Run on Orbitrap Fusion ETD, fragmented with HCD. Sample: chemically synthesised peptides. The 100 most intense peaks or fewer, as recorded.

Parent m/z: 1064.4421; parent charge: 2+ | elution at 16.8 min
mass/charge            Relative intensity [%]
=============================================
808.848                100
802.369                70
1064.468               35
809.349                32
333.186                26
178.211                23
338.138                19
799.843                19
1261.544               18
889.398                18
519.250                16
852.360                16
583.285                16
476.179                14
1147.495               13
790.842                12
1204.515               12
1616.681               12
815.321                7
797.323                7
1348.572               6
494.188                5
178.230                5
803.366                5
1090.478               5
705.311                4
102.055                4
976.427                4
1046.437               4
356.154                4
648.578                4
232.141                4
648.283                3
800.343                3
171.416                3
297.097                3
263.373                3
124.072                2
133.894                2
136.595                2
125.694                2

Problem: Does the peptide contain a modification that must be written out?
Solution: Yes. Modification entry: cyclisation to pyroglutamate on the N-terminus.

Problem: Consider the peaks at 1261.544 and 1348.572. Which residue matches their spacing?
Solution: That is a gap of 87.028, so it matches serine (S) (residue mass 87.032).

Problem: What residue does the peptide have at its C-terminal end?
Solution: R = arginine.

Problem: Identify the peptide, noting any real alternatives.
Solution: [-17.0265]-QPESSPGGGSGGGGGSSPGEADTGR (firm)

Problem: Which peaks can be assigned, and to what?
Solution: 232.141 -> y(2); 333.186 -> y(3); 519.250 -> y(5); 648.283 -> y(6); 705.311 -> y(7); 802.369 -> y(8); 889.398 -> y(9); 976.427 -> y(10); 1090.478 -> y(12); 1147.495 -> y(13); 1204.515 -> y(14); 1261.544 -> y(15); 1348.572 -> y(16); 1616.681 -> y(20); 808.848 -> y(20)^2+; 852.360 -> y(21)^2+; 338.138 -> b(3); 799.843 -> y(20)-18^2+; 494.188 -> b(5)-18; 356.154 -> internal-PGGGS; 102.055 -> immonium E; 800.343 -> y(20)-18^2+ M+1; 803.366 -> y(8) M+1; 809.349 -> y(20)^2+ M+1

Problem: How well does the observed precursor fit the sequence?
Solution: That is an error of -1.9 ppm, since the calculated m/z is 1064.4441.